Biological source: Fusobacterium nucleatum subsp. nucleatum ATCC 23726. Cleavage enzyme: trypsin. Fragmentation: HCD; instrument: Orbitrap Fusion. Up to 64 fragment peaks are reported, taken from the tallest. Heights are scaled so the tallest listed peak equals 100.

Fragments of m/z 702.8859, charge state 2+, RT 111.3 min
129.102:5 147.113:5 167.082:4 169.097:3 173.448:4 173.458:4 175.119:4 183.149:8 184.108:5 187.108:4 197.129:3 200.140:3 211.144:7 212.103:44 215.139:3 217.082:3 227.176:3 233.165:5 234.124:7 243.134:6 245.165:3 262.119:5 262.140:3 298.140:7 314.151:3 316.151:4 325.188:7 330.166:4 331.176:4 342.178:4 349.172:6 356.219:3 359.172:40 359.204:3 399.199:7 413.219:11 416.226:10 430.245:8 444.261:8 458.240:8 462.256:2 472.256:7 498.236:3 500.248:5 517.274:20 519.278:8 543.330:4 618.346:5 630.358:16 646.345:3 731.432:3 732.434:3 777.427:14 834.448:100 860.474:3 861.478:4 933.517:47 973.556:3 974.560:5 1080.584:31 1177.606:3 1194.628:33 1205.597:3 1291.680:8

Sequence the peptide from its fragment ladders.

Since the precursor at m/z 702.8859 has charge 2+, its neutral mass is 1403.757 Da.

y ions: C-terminus first, starting mass water plus a proton (19.018):
y1 175.119: +156.101 = R
y3 359.204: +184.085 = perhaps P + S (order unknown)
y4 416.226: +57.022 = G
y5 517.274: +101.048 = T
y6 630.358: +113.084 = L/I
y7 777.427: +147.069 = F
y8 834.448: +57.021 = G
y9 933.517: +99.069 = V
y10 1080.584: +147.067 = F
y11 1194.628: +114.044 = N
y12 1291.680: +97.052 = P
From the last y ion to the whole peptide (MH+): 113.08 = L/I

The b series goes from the N-terminus, and its starting value is a proton (1.007):
b2 211.144: +210.137 = perhaps L/I + P (order unknown)
b3 325.188: +114.044 = N
b4 472.256: +147.068 = F

These singly charged ions give only part of the sequence: LPNFVGFLTG[184.085 Da]R. L = Leu or Ile.

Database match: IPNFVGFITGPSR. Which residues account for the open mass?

- PS: calculated 184.085, observed 184.085
Peptide mass: 1403.756 Da (calculated).

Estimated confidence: confident
Assigned peaks: 175.12: y1, 183.15: a2, 184.11: PN-CO internal, 197.13: IT-H2O internal, 211.14: b2, 212.10: PN internal, 215.14: IT internal, 234.12: NF-CO internal, 262.12: NF internal, 325.19: b3, 342.18: y3-NH3, 359.17: PNF internal, 359.20: y3, 399.20: y4-NH3, 416.23: y4, 444.26: a4, 458.24: PNFV internal, 472.26: b4, 500.25: y5-NH3, 517.27: y5, 630.36: y6, 646.35: y12^2+, 777.43: y7, 834.45: y8, 933.52: y9, 1080.58: y10, 1177.61: y11-NH3, 1194.63: y11, 1291.68: y12